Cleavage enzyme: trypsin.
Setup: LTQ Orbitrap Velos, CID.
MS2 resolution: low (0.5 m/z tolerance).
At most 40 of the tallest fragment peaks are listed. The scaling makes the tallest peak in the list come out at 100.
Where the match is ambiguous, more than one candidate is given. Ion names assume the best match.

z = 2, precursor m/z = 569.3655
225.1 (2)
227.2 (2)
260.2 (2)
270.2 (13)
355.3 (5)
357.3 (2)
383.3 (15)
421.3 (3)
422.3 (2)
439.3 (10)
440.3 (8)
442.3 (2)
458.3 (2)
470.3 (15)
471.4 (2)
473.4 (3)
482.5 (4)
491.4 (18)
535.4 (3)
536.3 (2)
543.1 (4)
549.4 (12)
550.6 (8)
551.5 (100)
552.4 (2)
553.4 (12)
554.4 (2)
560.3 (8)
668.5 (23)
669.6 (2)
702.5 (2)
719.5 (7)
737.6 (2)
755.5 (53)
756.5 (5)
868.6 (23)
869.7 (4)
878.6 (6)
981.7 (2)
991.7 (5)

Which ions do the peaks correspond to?
ion	m/z
y7	755.5
y8	868.6
y6	668.5
y9++	491.4
b4	383.3
b5 or y4	470.3
b3	270.2
b6-H2O	553.4
y5-H2O	549.4
precursor-H2O++	560.3
b9	878.6
y7 iso1	756.5
b10	991.7
y9-H2O++	482.5
y8 iso1	869.7
y6 iso1	669.6
y2	260.2

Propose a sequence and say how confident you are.
GVIISTPPILK
ID confidence: 0.99

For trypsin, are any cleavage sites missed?
No missed cleavages.

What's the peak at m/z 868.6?
The peak at m/z 868.6 is y8: the last 8 residues (ISTPPILK), charge 1+.